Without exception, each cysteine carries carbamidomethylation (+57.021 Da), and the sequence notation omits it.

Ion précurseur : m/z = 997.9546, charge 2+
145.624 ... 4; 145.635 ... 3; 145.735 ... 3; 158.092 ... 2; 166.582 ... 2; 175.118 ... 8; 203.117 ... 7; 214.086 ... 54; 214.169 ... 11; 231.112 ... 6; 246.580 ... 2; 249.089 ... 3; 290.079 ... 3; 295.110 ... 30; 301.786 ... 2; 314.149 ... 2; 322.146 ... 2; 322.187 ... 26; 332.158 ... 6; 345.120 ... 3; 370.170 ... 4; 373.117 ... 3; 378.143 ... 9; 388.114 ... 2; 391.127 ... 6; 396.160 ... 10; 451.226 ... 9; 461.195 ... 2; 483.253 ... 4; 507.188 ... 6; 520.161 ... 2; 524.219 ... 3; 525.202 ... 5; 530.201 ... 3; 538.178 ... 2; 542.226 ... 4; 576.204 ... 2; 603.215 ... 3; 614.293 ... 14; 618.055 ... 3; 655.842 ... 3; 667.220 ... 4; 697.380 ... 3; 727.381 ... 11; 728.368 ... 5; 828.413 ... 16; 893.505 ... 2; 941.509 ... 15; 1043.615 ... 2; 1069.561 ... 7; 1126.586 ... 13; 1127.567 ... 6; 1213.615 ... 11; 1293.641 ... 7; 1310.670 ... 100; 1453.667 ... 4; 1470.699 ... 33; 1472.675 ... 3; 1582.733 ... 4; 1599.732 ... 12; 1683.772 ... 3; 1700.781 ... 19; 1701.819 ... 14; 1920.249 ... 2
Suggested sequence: FM[Oxidation]TECPSGQLTLYEFR - 0.99
PTMs: oxidation on M2
Elemental formula: C88H131N21O28S2
Theoretical neutral mass: 1993.8914 Da
Share of listed intensity explained: 72%
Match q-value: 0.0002
Ions assigned:
y11	1310.670
y12	1470.699
b2	295.110
y2	322.187
y14	1700.781
y6	828.413
y7	941.509
y4	614.293
y9	1126.586
y13	1599.732
y5	727.381
y10	1213.615
b3	396.160
y3	451.226
b3-H2O	378.143
y1	175.118
y11-NH3	1293.641
y8	1069.561
internal TEC	391.127
b3-CH4SO	332.158
b2-CH4SO	231.112
b4-H2O	507.188
b4	525.202
internal PSGQ	370.170
y12-NH3	1453.667
internal PSGQL	483.253
b5-H2O	667.220
y13-NH3	1582.733
y11 2+	655.842
internal EC	290.079
internal TEC-H2O	373.117
y14-NH3	1683.772
internal M[Oxidation]T	249.089
internal CPS	345.120
y1-NH3	158.092

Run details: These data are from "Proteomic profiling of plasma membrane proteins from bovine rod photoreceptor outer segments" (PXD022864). Organisms in this study: Bos taurus and Mus musculus. Experimental condition: material: retina serial section; section number: 2. The protease used was trypsin. Acquired on Q Exactive HF with HCD.